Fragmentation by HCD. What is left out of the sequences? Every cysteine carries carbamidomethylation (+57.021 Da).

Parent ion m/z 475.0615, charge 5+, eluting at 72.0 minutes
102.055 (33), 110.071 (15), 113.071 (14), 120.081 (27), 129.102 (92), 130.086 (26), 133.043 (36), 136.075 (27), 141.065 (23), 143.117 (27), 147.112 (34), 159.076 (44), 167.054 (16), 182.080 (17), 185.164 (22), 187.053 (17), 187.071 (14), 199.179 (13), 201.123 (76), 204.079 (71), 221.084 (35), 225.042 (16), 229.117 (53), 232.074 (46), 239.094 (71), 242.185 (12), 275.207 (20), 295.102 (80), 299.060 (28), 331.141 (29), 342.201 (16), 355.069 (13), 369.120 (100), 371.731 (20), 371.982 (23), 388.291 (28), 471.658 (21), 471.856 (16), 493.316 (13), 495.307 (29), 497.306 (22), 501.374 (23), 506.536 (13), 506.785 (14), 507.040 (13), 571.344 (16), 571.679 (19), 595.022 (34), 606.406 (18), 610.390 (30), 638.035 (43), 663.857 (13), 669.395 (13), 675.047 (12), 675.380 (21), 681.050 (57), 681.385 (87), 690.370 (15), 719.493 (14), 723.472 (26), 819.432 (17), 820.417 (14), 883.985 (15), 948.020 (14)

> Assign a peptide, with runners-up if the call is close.
CAVEEALDWRREELLLLKK
ID confidence: high

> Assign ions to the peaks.
102.055 immonium E; 129.102 y1-18; 130.086 y1-17; 133.043 a1; 147.112 y1; 204.079 a2; 232.074 b2; 275.207 y2; 331.141 b3; 388.291 y3; 471.658 precursor-17^5; 471.856 precursor-17^5 13C; 493.316 y8^2; 495.307 y11^3; 501.374 y4; 571.344 y13^3; 571.679 y13^3 13C; 595.022 y14^3; 638.035 y15^3; 681.050 y16^3; 681.385 y16^3 13C